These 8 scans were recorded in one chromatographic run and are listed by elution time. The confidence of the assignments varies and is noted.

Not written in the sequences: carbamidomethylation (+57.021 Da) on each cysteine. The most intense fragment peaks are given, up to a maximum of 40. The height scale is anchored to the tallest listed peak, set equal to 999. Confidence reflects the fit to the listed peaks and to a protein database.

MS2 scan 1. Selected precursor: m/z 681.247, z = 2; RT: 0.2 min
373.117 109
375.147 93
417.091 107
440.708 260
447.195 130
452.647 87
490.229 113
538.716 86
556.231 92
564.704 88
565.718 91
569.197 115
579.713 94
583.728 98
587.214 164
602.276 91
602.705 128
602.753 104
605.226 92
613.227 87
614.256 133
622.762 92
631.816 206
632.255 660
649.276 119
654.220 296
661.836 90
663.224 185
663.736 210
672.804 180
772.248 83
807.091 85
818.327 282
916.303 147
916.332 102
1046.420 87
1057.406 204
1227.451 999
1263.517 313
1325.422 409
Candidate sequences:
1. TSQEGSS[Phospho]DDAER 80%
2. TSQEGS[Phospho]SDDAER 10%
Same sequence; the site is what is uncertain.
Peak annotations under the best match: 490.23 -> y4, 772.25 -> y6, 916.30 -> y8, 587.21 -> y10++, 818.33 -> y8-H3PO4, 632.26 -> prec-H3PO4++

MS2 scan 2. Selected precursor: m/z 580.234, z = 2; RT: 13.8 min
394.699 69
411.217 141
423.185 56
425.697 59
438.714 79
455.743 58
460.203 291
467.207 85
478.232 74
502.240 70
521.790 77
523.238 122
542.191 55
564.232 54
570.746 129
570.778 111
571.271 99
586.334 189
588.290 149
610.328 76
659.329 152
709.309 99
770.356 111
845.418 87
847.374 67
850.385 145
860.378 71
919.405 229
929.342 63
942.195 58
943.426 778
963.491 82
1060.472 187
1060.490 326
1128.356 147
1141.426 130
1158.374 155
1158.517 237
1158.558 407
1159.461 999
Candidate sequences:
1. Y[Phospho]EQAEHFR 90%
Bond coverage: 2 of 7
Order not fixed by the main ion series: Y1-Q3, E5-R8
Peak annotations: 588.29 -> y4, 659.33 -> y5, 571.27 -> y4-NH3, 770.36 -> y6-NH3, 1159.46 -> prec

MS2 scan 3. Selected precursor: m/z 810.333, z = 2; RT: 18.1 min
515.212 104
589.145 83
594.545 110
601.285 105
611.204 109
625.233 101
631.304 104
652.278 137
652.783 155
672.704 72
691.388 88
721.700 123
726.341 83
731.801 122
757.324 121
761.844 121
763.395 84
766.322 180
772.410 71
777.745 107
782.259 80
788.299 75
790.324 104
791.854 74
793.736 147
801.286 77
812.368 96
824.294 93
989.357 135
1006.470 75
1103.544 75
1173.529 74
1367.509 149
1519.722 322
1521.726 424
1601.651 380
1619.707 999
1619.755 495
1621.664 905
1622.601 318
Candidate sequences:
1. CKEGRDY[Phospho]NAPDSK 50%
2. CKEGRDYNAPDS[Phospho]K 10%
Same sequence; the site is what is uncertain.
Peak annotations under the best match: 631.30 -> b5, 989.36 -> b7

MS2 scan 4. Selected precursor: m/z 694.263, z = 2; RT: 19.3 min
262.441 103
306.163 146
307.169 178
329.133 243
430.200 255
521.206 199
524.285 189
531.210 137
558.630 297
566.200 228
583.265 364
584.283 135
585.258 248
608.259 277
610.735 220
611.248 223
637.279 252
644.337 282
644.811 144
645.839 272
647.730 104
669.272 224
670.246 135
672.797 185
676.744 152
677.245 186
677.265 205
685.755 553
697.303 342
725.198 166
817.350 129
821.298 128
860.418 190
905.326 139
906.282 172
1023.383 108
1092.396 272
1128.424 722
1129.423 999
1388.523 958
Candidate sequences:
1. MQSTY[Phospho]NYNMR 70%
2. MQST[Phospho]YNYNMR 20%
3. MQS[Phospho]TYNYNMR 10%
Same sequence; the site is what is uncertain.
Peak annotations under the best match: 306.16 -> y2, 583.27 -> y4, 697.30 -> y5, 521.21 -> y7++, 1128.42 -> y8, 1023.38 -> y7-H2O, 329.13 -> b3-H2O, 685.76 -> prec-NH3++, 1129.42 -> y8 iso1

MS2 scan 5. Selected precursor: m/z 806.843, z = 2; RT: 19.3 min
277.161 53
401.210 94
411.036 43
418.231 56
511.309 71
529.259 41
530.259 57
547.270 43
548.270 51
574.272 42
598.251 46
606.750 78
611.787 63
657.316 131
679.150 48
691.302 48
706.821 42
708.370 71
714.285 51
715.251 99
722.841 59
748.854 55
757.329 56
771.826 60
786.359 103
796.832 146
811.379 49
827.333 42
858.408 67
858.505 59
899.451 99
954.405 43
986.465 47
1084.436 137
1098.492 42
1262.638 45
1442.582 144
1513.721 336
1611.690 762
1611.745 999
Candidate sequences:
1. AVTEQGAELS[Phospho]NEER 90%
Bond coverage: 6 of 13
Order not fixed by the main ion series: A1-V2, T3-E4, G6-A7, S10-R14
Peak annotations: 827.33 -> y6, 1084.44 -> y9, 606.75 -> y10++, 1442.58 -> y12, 401.21 -> b4, 529.26 -> b5, 657.32 -> b7, 786.36 -> b8, 899.45 -> b9, 858.41 -> y7-H3PO4, 986.47 -> y9-H3PO4

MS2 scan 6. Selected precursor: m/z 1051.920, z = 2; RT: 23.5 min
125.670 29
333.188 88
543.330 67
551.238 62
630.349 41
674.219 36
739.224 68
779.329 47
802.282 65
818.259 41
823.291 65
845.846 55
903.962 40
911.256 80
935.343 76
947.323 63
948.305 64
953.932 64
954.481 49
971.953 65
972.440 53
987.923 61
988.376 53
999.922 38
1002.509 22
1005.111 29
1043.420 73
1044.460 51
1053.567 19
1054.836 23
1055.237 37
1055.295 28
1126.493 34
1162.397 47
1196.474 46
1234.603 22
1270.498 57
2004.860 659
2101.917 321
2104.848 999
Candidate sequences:
1. [Acetyl]-AAGGDHGSPDSY[Phospho]RS[Phospho]PLASR 20%
2. [Acetyl]-AAGGDHGSPDS[Phospho]Y[Phospho]RSPLASR 10%
3. [Acetyl]-AAGGDHGS[Phospho]PDSY[Phospho]RSPLASR 10%
4. [Acetyl]-AAGGDHGS[Phospho]PDS[Phospho]YRSPLASR 5%
Same sequence; the site is what is uncertain.
Peak annotations under the best match: 333.19 -> y3, 543.33 -> y5, 1196.47 -> y9, 1043.42 -> prec-NH3++

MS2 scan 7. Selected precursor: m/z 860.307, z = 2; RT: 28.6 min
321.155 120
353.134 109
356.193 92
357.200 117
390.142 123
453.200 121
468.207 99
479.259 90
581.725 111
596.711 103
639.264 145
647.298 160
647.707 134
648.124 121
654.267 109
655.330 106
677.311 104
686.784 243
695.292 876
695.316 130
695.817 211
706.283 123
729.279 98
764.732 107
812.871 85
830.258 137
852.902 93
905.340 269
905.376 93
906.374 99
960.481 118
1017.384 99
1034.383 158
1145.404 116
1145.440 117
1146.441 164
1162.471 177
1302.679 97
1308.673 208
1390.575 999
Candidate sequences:
1. SLGENS[Phospho]M[Oxidation]AEEWY[Phospho]K 35%
2. S[Phospho]LGENSM[Oxidation]AEEWY[Phospho]K 20%
Same sequence; the site is what is uncertain.
Peak annotations under the best match: 390.14 -> y2, 905.34 -> y6, 1034.38 -> y7-H2O

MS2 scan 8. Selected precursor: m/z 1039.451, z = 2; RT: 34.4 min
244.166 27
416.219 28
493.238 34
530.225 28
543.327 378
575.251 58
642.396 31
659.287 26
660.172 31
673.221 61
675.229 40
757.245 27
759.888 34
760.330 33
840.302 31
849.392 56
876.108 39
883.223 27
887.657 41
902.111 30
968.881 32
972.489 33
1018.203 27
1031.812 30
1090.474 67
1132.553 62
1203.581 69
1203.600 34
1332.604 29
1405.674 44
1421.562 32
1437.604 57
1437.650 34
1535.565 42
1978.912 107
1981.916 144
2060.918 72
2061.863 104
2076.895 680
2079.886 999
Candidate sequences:
1. S[Phospho]YDNLTTACDNTVPLASR 85%
Bond coverage: 6 of 17
Order not fixed by the main ion series: S1-N4, C9-T12, P14-R18
Peak annotations: 543.33 -> y5, 642.40 -> y6, 1132.55 -> y10, 1203.58 -> y11, 1405.67 -> y13, 759.89 -> y14++, 673.22 -> b5, 1535.57 -> b13, 575.25 -> b5-H3PO4, 757.25 -> b6-NH3, 1437.60 -> b13-H3PO4

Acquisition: Sample organism: Homo sapiens. Sample conditions: strain: HEK293T; material: cell lysate; extract: TiO2 phosphopeptide enrichment. Proteolytic enzyme: trypsin.